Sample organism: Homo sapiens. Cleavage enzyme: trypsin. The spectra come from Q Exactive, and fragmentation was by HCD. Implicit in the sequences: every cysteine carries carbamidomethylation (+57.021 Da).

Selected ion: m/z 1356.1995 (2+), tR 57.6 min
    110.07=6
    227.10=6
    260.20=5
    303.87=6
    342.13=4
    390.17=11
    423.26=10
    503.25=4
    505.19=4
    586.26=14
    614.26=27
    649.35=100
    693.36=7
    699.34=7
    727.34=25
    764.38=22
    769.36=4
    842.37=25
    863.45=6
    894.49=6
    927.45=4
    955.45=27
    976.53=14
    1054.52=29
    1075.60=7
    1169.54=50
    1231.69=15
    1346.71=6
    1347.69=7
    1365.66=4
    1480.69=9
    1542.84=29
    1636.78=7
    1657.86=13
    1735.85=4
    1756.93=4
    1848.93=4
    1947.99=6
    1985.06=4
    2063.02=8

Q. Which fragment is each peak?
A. imm(H) = 110.07, int PE = 227.10, y2 = 260.20, int DPE = 342.13, int PEY = 390.17, y3 = 423.26, int PEYL = 503.25, int DPEY = 505.19, a5 = 586.26, b5 = 614.26, y5 = 649.35, a6 = 699.34, b6 = 727.34, y6 = 764.38, b14++ = 769.36, b7 = 842.37, y7 = 863.45, a8 = 927.45, b8 = 955.45, y8 = 976.53, b9 = 1054.52, y9 = 1075.60, b10 = 1169.54, y11 = 1231.69, y12 = 1346.71, b12 = 1365.66, b13 = 1480.69, y14 = 1542.84, b15 = 1636.78, y15 = 1657.86, b16 = 1735.85, y16 = 1756.93, b17 = 1848.93, b18 = 1947.99, y18 = 1985.06, b19 = 2063.02

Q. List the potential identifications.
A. DFVDHIDLVDPVDGVVLVDPEYLK (0.99)

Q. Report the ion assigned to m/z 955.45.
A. The identity of the m/z 955.45 peak is b8: the first 8 residues (DFVDHIDL), charge 1+.